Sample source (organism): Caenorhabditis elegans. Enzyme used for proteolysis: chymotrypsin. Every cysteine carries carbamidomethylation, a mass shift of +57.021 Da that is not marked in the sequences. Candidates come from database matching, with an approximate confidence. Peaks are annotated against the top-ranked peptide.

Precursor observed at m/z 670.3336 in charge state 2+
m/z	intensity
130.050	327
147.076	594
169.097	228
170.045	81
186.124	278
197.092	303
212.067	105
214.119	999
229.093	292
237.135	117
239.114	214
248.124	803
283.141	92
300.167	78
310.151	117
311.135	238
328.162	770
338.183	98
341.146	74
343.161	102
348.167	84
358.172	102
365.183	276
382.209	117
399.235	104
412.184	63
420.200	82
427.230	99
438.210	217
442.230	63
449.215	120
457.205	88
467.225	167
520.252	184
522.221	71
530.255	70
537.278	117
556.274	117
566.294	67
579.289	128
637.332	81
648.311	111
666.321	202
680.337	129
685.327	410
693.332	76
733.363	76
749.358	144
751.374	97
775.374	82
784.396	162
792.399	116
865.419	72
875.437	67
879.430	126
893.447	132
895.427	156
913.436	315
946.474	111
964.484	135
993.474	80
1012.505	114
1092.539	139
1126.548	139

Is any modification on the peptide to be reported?
No, there is none to report.

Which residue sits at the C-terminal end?
That is glutamine (Q).

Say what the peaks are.
y1-NH3 at 130.050, y1 at 147.076, a2 at 186.124, b2-NH3 at 197.092, b2 at 214.119, internal NN at 229.093, internal VH at 237.135, internal HT at 239.114, y2 at 248.124, a3 at 300.167, b3-H2O at 310.151, b3-NH3 at 311.135, b3 at 328.162, internal VHT at 338.183, internal NVE at 343.161, y3-H2O at 358.172, a4 at 399.235, b4 at 427.230, internal HTAQ at 438.210, internal NVEV at 442.230, internal NNVE at 457.205, internal EVHT at 467.225, y5-H2O at 530.255, b5 at 556.274, b6-H2O at 637.332, y6 at 685.327, b7-NH3 at 775.374, y7 at 784.396, b7 at 792.399, b8-H2O at 875.437, b8 at 893.447, y8-H2O at 895.427, y8 at 913.436, b9-H2O at 946.474, b9 at 964.484, y9 at 1012.505, b10 at 1092.539, y10 at 1126.548

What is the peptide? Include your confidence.
VNNVEVHTAQTQ
Est. probability: 99%

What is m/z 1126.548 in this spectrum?
Peak at m/z 1126.548, assigned y10: the last 10 residues (NVEVHTAQTQ), charge 1+.

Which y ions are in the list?
y1, y2, y6, y7, y8, y9 and y10.

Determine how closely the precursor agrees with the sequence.
That is an error of -0.1 ppm, since the calculated m/z is 670.3337.